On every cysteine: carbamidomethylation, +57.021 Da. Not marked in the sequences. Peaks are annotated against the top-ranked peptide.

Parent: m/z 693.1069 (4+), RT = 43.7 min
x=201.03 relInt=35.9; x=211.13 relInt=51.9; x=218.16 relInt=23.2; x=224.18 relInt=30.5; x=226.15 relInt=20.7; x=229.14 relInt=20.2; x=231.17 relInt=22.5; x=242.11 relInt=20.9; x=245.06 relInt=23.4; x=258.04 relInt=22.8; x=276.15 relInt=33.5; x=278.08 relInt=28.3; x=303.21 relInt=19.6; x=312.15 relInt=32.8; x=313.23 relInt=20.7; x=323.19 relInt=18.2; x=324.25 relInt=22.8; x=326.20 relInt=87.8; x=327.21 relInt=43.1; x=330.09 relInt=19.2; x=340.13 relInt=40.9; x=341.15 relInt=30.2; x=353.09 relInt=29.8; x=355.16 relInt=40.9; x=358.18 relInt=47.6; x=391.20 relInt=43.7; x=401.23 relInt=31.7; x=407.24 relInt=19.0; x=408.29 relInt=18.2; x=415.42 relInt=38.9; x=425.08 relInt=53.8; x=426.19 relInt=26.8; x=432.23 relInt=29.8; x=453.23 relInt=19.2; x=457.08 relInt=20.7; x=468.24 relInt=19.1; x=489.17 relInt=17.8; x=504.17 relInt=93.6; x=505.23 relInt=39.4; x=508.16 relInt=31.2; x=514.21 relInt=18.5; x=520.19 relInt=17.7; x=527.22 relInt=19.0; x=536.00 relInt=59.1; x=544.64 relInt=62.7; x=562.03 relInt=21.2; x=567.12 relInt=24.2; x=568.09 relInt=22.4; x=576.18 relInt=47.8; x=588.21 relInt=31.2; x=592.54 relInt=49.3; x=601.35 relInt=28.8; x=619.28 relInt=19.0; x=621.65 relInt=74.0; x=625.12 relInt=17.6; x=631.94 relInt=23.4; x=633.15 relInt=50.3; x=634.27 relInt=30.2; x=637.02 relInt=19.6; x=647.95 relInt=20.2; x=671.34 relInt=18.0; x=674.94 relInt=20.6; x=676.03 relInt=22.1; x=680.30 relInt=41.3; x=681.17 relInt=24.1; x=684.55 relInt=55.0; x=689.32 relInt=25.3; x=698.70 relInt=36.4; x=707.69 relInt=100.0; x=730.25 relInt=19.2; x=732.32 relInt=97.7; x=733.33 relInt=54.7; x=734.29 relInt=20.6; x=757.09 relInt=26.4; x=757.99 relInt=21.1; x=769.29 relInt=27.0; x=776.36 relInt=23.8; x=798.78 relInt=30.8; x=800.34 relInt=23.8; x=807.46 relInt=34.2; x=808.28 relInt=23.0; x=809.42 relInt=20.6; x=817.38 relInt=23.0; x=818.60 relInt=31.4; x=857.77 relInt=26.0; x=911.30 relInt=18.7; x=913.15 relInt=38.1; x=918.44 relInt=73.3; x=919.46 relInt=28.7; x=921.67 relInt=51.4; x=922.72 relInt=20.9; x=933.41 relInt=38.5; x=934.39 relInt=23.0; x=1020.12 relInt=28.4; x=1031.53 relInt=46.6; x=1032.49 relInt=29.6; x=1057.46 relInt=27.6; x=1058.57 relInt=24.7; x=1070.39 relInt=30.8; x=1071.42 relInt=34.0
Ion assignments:
  407.24 y3 +MEK
  504.17 y4 +P
  769.29 y6 +HK
  1070.39 y9 +GED
  757.09 y13 2+
  807.46 y14 2+ +T
  921.67 y16 2+ +EV
  680.30 y18 3+ +PV
  391.20 b3 +FKD
  520.19 b4 +E
  633.15 b5 +I
  732.32 b6 +V
  415.42 b7 2+ +P
  1057.46 b9 +VE
  258.04 y2-H2O or b2-H2O
  276.15 y2 or b2
  505.23 y4 isotope
  733.33 b6 isotope
Leading candidate: FKDEIVPVEVTVTEIGEDHKPMEK
Est. probability: 0.99
Modified residues: none | Precursor mass error: +1.5 ppm | Share of listed intensity explained: 23% | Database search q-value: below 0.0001 | Protein's organism: Bacillus subtilis | Measured neutral mass: 2768.398 Da | Order not fixed by the main ion series: F1-D3, V12-I15, G16-D18, H19-K20, M22-K24

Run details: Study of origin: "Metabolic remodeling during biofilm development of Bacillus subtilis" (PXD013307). This one is from Bacillus subtilis subsp. subtilis NCIB 3610 = ATCC 6051 = DSM 10. Sample details: strain: NCIB 3610; material: pellicle biofilm cells; time: 32 h. Proteins were subjected to digestion with trypsin. Dissociation method: HCD. Expect fragment mass errors of up to 0.5 m/z.